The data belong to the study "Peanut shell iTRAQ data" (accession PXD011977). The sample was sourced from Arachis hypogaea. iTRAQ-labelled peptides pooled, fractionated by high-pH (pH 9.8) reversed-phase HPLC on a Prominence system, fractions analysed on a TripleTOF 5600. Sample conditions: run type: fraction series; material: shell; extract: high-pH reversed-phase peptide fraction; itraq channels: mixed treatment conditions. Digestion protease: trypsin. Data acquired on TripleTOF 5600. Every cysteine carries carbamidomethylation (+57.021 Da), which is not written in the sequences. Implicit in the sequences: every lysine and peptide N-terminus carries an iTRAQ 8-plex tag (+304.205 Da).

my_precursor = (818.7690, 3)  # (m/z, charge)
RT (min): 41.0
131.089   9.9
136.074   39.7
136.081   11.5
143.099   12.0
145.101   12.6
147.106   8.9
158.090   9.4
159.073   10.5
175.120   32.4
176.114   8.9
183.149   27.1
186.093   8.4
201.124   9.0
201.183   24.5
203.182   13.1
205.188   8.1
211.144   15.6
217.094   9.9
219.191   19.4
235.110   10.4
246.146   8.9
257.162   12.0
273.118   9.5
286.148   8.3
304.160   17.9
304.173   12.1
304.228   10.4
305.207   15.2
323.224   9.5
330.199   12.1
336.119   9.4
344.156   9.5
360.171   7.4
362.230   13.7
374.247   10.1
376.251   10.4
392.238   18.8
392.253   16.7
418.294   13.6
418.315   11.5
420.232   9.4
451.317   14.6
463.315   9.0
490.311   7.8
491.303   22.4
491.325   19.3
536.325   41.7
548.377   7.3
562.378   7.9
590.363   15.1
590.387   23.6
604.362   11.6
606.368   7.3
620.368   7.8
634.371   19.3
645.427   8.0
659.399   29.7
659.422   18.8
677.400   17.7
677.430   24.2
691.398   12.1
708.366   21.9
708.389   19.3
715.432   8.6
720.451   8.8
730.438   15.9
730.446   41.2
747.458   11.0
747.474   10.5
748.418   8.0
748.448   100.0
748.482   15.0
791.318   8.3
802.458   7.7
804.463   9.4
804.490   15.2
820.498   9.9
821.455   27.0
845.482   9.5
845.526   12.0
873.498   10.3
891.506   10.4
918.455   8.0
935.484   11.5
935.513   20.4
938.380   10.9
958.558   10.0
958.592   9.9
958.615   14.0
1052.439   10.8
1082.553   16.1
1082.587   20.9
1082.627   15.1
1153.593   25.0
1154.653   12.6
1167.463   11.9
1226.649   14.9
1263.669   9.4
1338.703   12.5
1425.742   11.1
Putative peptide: ISDSALVSAAVLADRYITER
Confidence in the match: 65%
Precursor neutral mass: 2453.285 Da
Peak labels: 136.074 [immonium Y]; 158.090 [y1-NH3]; 175.120 [y1]; 286.148 [y2-H2O]; 304.160 [y2]; 418.294 [b1]; 873.498 [b6-H2O]; 891.506 [b6]